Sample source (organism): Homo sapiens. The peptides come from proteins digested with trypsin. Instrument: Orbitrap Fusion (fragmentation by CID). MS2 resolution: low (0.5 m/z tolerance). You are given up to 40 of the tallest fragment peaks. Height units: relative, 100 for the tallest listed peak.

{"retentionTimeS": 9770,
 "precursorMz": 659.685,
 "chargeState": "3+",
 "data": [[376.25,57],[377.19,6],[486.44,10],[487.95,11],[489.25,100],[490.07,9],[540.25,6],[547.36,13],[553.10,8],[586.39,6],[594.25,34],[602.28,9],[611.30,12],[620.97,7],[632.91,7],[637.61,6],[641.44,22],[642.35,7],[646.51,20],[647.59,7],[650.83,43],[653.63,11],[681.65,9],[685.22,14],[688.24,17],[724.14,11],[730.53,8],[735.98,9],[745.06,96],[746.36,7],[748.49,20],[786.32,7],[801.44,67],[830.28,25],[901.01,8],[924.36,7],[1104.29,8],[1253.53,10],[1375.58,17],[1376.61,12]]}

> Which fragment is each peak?
  376.25 y1 +K(+229.16)
  489.25 y2 +I
  602.28 y3 +I
  730.53 y4 +Q
  1104.29 y7 +NME
  553.10 y7^2
  586.39 b5
  685.22 b6 +V
  786.32 b7 +T
  1375.58 b12
  688.24 b12^2
  745.06 b13^2 +I
  801.44 b14^2 +I
  637.61 y9-H2O^2
  735.98 b13-H2O^2
  653.63 prec-H2O^3
  377.19 y1 isotope
  490.07 y2 isotope
  1376.61 b12 isotope

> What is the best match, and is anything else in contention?
LELDDVTSNMEQIIK(+229.16), very high

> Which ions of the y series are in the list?
y1, y2, y3, y4 and y7.